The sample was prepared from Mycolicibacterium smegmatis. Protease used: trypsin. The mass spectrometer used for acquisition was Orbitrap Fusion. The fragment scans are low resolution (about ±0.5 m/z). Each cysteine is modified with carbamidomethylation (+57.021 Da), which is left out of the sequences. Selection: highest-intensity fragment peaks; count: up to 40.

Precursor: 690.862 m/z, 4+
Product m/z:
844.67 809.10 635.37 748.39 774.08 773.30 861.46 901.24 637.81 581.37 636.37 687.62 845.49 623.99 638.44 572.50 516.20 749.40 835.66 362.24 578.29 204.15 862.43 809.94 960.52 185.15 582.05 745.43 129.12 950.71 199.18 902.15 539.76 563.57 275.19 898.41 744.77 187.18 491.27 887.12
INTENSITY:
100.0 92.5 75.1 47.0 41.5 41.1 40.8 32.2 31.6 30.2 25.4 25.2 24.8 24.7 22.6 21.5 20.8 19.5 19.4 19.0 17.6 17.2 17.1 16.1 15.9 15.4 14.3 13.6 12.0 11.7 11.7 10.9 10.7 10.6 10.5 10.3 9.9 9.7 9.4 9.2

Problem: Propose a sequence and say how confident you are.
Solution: INHVHTGGNSSGIVDGAALVLIGSESAGK
Probability correct: 99%
Alternatives: none close

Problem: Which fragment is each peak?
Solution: 129.12 (y1-18); 187.18 (y2-17); 204.15 (y2); 275.19 (y3); 362.24 (y4); 491.27 (y5); 516.20 (b16^3+); 539.76 (b17^3+); 563.57 (b18^3+); 578.29 (y6); 581.37 (b12^2+); 635.37 (y7); 636.37 (y7 isotope); 637.81 (b13^2+); 687.62 (b14^2+); 744.77 (b15^2+); 748.39 (y8); 749.40 (y8 isotope); 773.30 (b16^2+); 809.10 (b17^2+); 835.66 (b18-18^2+); 844.67 (b18^2+); 861.46 (y9); 862.43 (y9 isotope); 901.24 (b19^2+); 950.71 (b20^2+); 960.52 (y10)

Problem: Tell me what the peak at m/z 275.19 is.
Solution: m/z 275.19 is identified as y3, representing the last 3 residues (AGK), charge 1+.